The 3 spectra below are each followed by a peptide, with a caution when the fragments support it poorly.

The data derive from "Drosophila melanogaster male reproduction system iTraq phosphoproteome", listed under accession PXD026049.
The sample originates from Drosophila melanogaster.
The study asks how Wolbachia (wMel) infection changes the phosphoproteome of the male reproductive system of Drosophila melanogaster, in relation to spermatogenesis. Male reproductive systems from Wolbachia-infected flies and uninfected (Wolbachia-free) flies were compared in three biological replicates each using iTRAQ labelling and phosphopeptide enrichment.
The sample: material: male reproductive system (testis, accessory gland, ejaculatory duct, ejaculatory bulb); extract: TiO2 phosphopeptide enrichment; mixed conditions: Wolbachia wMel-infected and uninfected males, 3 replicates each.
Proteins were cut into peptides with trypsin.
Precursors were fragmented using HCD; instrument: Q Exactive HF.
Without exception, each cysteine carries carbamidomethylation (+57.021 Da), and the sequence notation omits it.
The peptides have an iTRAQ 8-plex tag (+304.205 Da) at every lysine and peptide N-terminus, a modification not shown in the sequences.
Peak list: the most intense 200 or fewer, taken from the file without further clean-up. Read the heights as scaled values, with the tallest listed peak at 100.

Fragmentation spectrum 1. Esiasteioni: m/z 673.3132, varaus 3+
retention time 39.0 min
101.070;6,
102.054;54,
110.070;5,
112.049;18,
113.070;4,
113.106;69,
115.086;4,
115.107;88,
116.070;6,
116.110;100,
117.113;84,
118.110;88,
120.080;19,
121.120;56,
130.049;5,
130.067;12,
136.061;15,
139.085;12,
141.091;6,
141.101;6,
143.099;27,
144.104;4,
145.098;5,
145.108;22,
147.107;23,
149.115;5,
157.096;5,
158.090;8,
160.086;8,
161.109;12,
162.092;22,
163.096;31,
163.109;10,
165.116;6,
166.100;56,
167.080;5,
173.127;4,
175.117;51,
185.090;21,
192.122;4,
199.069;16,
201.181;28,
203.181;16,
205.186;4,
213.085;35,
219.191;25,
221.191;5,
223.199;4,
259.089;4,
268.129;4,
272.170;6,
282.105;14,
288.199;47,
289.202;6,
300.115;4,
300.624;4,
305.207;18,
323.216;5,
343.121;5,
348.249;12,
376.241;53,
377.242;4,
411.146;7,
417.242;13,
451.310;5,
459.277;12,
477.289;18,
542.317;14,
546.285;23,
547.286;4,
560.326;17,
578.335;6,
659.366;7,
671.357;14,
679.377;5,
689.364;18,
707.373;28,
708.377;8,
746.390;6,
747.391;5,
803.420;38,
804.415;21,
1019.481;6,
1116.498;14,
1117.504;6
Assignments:
mz,ion
175.12,y1 +R
288.20,y2 +L
417.24,y3 +E
546.29,y4 +E
659.37,y5 +I
746.39,y6 +S
803.42,y7 +G
376.24,b1 +A
477.29,b2 +T
578.34,b3 +T
707.37,b4 +E
158.09,y1-NH3
1116.50,y10-H3PO4
459.28,b2-H2O
560.33,b3-H2O
689.36,b4-H2O
348.25,a1
102.05,E immonium
305.21,whole tag
113.11,tag reporter
115.11,tag reporter
116.11,tag reporter
117.11,tag reporter
118.11,tag reporter
121.12,tag reporter
289.20,y2 isotope
377.24,b1 isotope
547.29,y4 isotope
708.38,b4 isotope
747.39,y6 isotope
1117.50,y10-H3PO4 isotope
Candidates, best first: {"ATTEPDS[+79.9663]EGSIEELR": "secure, 98%"}
Modifications: phosphorylation on S7 | Molecular formula: C73[13C]7H133N21[15N]O36P | Theoretical neutral mass: 2016.9196 Da | Residues the ladder does not order: P5-E8

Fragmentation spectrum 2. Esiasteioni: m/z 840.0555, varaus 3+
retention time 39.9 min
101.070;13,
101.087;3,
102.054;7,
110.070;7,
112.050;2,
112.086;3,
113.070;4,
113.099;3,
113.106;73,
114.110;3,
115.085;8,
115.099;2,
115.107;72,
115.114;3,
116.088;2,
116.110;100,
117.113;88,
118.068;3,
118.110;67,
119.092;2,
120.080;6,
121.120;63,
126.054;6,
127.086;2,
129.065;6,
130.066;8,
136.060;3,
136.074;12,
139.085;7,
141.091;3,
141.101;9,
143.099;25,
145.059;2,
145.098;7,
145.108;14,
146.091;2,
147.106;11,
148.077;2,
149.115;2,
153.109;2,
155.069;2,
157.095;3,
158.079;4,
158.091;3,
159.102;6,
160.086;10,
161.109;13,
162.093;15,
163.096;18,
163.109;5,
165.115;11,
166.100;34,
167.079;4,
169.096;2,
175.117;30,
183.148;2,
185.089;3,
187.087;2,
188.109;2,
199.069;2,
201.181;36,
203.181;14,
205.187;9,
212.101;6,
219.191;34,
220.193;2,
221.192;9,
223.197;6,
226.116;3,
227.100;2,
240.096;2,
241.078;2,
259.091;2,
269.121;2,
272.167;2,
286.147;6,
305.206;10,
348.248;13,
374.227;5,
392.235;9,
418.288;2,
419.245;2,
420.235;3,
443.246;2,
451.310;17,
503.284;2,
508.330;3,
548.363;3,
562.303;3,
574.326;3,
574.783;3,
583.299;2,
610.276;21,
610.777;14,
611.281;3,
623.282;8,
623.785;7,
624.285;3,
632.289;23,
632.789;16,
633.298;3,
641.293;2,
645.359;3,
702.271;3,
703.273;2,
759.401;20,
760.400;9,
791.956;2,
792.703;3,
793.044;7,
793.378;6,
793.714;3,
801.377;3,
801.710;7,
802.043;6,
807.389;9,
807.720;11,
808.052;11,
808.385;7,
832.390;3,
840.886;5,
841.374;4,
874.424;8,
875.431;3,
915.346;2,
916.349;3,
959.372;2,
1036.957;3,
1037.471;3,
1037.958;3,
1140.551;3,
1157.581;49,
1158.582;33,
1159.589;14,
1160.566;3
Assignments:
mz,ion
175.12,y1 +R
503.28,y4 +SLQ
574.33,y5 +A
645.36,y6 +A
759.40,y7 +N
874.42,y8 +D
1157.58,y11 +PSV
392.24,b1 +S
158.09,y1-NH3
286.15,y2-NH3
1140.55,y11-NH3
562.30,b3-H3PO4
574.78,b7-H3PO4++
632.29,a3
807.39,precursor-H3PO4+++
101.07,Q immonium
102.05,E immonium
112.09,R-NH3 immonium
305.21,whole tag
113.11,tag reporter
114.11,tag reporter
115.11,tag reporter
115.11,tag reporter
116.11,tag reporter
117.11,tag reporter
118.11,tag reporter
121.12,tag reporter
760.40,y7 isotope
807.72,precursor-H3PO4+++ isotope
808.05,precursor-H3PO4+++ 2nd isotope
808.39,precursor-H3PO4+++ 3rd isotope
875.43,y8 isotope
1158.58,y11 isotope
1159.59,y11 2nd isotope
Candidates, best first: {"STS[+79.9663]WRDEDPSVDNAASLQR": "uncertain, 50%", "ST[+79.9663]SWRDEDPSVDNAASLQR": "outside chance, 35%", "S[+79.9663]TSWRDEDPSVDNAASLQR": "outside chance, 15%"}
Species: Drosophila melanogaster

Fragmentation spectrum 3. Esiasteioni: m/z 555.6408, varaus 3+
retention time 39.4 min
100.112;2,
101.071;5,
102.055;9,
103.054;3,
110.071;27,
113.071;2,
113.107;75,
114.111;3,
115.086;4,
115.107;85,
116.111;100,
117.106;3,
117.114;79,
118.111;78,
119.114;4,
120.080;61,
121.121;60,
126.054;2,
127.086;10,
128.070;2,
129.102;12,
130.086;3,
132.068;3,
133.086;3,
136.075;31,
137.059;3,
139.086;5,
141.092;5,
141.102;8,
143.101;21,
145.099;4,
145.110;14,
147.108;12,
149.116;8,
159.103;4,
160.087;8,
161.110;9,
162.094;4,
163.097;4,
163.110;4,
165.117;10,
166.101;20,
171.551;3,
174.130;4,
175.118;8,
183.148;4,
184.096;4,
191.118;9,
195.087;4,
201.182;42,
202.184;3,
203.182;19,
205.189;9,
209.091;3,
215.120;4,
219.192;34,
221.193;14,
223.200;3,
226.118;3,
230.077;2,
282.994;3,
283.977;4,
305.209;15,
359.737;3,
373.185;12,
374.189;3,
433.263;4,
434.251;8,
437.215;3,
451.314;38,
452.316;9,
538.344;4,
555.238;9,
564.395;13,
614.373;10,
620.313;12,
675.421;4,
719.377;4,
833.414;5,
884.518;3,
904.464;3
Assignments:
mz,ion
451.31,y1 +K
614.37,y2 +Y
434.25,b1 +E
620.31,b3 +EG
719.38,b4 +V
833.41,b5 +N
904.46,b6 +A
102.06,E immonium
136.08,Y immonium
305.21,whole tag
113.11,tag reporter
114.11,tag reporter
115.11,tag reporter
116.11,tag reporter
117.11,tag reporter
117.11,tag reporter
118.11,tag reporter
119.11,tag reporter
121.12,tag reporter
452.32,y1 isotope
Candidates, best first: {"EEGVNAFYK": "secure, 99%"}
Modifications: only the fixed ones | Molecular formula: C62[13C]14H117N17[15N]2O22 | Theoretical neutral mass: 1663.9031 Da | Species: Drosophila melanogaster | Residues the ladder does not order: E2-G3